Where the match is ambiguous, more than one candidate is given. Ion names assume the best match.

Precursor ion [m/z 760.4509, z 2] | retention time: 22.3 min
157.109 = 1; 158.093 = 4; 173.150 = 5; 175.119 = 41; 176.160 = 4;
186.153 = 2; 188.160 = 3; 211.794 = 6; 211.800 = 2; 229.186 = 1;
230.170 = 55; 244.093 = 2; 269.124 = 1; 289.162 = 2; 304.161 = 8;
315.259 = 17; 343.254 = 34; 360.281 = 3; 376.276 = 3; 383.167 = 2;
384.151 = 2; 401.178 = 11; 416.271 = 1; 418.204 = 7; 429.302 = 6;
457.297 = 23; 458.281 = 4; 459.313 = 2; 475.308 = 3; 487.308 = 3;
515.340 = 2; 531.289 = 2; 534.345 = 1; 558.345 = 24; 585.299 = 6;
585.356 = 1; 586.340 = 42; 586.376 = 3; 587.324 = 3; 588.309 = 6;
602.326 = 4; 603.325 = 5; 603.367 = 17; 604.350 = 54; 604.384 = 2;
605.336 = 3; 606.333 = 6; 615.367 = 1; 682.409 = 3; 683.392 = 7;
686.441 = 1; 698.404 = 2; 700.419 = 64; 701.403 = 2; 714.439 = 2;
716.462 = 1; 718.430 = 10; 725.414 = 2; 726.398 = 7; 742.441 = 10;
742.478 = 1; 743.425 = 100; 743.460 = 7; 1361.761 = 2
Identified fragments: nothing assigned
Top candidate: unassigned

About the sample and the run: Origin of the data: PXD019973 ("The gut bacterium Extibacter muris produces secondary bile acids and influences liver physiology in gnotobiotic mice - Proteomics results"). Organism: Mus musculus. The sample: material: liver. Proteins were cut into peptides with trypsin. Measured on Q Exactive HF.